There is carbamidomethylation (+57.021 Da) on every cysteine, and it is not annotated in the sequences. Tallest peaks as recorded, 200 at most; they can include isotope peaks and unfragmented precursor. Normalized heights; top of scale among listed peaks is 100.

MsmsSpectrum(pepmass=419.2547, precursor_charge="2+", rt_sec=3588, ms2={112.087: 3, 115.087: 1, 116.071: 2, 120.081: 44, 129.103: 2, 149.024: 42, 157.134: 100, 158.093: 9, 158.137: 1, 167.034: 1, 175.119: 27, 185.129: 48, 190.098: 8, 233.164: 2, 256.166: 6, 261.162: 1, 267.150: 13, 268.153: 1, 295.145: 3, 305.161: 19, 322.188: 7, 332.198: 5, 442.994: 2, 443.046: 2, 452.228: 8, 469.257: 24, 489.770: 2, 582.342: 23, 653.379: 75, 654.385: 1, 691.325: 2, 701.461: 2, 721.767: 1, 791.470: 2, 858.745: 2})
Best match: ALALFFR
Estimated probability: 0.99
Modified residues: none
Elemental formula: C42H64N10O8
Theoretical neutral mass: 836.4909 Da
Precursor mass error: +4.8 ppm
Intensity explained: 85%
Cleavages seen: 5 of 6
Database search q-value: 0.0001
Precursor neutral mass: 836.495 Da
Explained peaks: 112.087 (R-NH3 immonium), 120.081 (F immonium), 157.134 (a2), 158.093 (y1-NH3), 158.137 (a2 isotope), 175.119 (y1), 185.129 (b2), 233.164 (internal LF-CO), 256.166 (b3), 261.162 (internal LF), 267.150 (internal FF-CO), 268.153 (internal FF-CO isotope), 295.145 (internal FF), 305.161 (y2-NH3), 322.188 (y2), 332.198 (internal ALF), 452.228 (y3-NH3), 469.257 (y3), 582.342 (y4), 653.379 (y5), 654.385 (y5 isotope)

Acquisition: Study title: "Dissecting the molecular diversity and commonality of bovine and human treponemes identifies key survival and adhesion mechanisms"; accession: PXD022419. The protease used was trypsin. Data were collected on Q Exactive.